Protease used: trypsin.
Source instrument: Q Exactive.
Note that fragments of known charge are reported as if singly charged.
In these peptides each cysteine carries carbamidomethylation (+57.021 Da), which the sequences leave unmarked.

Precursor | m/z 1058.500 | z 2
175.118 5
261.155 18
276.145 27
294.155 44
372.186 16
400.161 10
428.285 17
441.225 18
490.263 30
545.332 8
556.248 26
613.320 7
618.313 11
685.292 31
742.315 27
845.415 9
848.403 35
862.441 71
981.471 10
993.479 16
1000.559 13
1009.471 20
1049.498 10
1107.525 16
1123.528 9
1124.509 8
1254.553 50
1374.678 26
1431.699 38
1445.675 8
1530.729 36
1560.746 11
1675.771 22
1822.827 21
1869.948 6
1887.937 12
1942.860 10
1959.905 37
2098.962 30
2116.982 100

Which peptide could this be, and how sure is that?
GVHFDEGPGLNMPFQTQNK, probability 0.99

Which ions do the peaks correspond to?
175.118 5 n/a
261.155 18 y2
276.145 27 b3-H2O
294.155 44 b3
372.186 16 y3-NH3
400.161 10 internal HFD
428.285 17 n/a
441.225 18 b4
490.263 30 y4
545.332 8 n/a
556.248 26 b5
613.320 7 n/a
618.313 11 y5
685.292 31 b6
742.315 27 b7
845.415 9 y7-NH3
848.403 35 n/a
862.441 71 y7
981.471 10 a10
993.479 16 y8
1000.559 13 n/a
1009.471 20 b10
1049.498 10 prec-H2O 2+
1107.525 16 y9
1123.528 9 n/a
1124.509 8 n/a
1254.553 50 b12
1374.678 26 y12
1431.699 38 y13
1445.675 8 n/a
1530.729 36 n/a
1560.746 11 y14
1675.771 22 y15
1822.827 21 y16
1869.948 6 n/a
1887.937 12 n/a
1942.860 10 y17-NH3
1959.905 37 y17
2098.962 30 n/a
2116.982 100 n/a

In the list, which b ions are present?
b3, b4, b5, b6, b7, b10 and b12.